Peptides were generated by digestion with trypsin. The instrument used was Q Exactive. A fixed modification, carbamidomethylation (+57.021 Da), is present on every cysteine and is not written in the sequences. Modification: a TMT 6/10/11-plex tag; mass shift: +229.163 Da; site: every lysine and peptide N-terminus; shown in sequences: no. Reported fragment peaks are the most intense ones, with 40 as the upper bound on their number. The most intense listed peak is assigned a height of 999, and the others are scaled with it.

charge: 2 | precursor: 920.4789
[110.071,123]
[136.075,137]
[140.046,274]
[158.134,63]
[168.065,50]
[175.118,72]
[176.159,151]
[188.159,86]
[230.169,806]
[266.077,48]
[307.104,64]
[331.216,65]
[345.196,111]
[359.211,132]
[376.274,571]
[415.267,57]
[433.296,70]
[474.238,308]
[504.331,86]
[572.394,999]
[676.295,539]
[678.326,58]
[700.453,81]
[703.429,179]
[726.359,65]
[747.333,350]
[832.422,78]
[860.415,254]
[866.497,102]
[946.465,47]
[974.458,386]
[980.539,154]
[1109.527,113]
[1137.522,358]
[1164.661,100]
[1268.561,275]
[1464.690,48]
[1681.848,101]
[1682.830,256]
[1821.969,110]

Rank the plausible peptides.
* EDSDAINYMPVK, 99%

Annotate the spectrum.
ion	m/z
imm(Y)	136.075
whole tag	230.169
a1	331.216
b1	359.211
y1	376.274
b2	474.238
y3	572.394
b4	676.295
y4	703.429
b5	747.333
a6	832.422
b6	860.415
y5	866.497
a7	946.465
b7	974.458
y6	980.539
a8	1109.527
b8	1137.522
y8	1164.661
b9	1268.561
b11	1464.690

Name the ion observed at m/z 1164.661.
m/z 1164.661 is identified as y8, representing the last 8 residues (AINYMPVK), charge 1+.

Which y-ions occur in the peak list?
y1, y3, y4, y5, y6 and y8.

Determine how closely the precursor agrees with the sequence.
Theoretical m/z 920.4818; mass error -3.1 ppm.

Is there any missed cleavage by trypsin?
None.